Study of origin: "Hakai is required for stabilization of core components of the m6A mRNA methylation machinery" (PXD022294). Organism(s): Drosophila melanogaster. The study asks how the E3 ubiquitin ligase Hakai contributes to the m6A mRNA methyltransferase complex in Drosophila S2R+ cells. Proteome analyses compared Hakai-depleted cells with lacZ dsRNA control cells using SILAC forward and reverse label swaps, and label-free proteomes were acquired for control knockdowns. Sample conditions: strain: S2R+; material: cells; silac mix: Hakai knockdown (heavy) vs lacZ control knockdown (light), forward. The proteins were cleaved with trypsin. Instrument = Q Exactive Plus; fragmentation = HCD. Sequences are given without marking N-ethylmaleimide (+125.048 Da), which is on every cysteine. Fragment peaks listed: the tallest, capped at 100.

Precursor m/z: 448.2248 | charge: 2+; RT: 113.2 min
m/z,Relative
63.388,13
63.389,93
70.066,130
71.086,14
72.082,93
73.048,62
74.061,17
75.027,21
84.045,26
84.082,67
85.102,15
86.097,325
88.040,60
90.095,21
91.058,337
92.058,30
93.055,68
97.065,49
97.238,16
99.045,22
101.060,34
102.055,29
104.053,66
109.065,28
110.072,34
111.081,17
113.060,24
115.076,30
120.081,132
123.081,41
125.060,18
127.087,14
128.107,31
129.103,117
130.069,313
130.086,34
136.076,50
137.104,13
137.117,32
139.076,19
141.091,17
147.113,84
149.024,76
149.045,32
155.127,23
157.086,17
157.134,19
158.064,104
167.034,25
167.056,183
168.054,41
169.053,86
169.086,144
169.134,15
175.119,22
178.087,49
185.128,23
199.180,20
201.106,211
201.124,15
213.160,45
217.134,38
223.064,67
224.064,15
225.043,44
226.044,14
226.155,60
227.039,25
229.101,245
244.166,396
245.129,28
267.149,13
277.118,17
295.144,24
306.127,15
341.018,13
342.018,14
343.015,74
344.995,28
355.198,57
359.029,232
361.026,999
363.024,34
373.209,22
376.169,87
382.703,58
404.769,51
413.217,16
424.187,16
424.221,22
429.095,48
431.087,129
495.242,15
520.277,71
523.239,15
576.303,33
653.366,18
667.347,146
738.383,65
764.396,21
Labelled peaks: 147.113 is y1 +K, 244.166 is y2 +P, 373.209 is y3 +E, 520.277 is y4 +F, 667.347 is y5 +F, 738.383 is y6 +A, 158.064 is b1 +[+26.0157]-M, 229.101 is b2 +A, 376.169 is b3 +F, 523.239 is b4 +F, 129.103 is y1-H2O, 130.086 is y1-NH3, 226.155 is y2-H2O, 355.198 is y3-H2O, 130.069 is a1, 201.106 is a2, 495.242 is a4, 424.187 is internal-FFE, 70.066 is P immonium, 84.045 is E-H2O immonium, 84.082 is K-NH3 immonium, 102.055 is E immonium, 104.053 is M immonium, 120.081 is F immonium
Peptide matches: {"[+26.0157]-MAFFEPK": 0.85, "anything else": 0.15}
Mass error: +4.6 ppm | Matched intensity: 35% | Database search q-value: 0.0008 | Neutral mass: 894.435 Da | Order not fixed by the main ion series: none